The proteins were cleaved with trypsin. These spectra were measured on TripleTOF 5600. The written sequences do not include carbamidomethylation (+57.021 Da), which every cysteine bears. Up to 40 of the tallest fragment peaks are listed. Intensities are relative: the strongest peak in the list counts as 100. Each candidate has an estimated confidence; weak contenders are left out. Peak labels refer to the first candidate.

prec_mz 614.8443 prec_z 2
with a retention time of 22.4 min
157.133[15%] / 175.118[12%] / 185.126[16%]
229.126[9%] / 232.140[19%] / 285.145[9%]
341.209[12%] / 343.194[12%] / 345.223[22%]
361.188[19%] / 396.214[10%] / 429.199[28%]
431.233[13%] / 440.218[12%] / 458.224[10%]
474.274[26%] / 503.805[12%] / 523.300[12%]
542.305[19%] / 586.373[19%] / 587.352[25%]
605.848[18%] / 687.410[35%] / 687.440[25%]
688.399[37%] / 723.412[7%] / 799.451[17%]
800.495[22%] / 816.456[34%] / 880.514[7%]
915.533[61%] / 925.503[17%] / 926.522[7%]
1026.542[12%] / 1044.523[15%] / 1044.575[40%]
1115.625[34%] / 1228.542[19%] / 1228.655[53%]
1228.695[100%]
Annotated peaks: 175.118 is y1 +R, 361.188 is y3 +AD, 474.274 is y4 +L, 587.352 is y5 +L, 688.399 is y6 +T, 816.456 is y7 +Q, 915.533 is y8 +V, 1044.575 is y9 +E, 185.126 is b2 +AL, 1026.542 is y9-H2O, 157.133 is a2, 605.848 is precursor-H2O++, 1228.695 is precursor, 458.224 is int EVQT
ID: ALEVQTLLADR (confidence 0.99)
Modified residues: none
Molecular formula: C53H93N15O18
Error: -6.7 ppm
Cleavages seen: 8 of 10
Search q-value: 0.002
Precursor neutral mass: 1227.674 Da
Residues the ladder does not order: A1-L2, A9-D10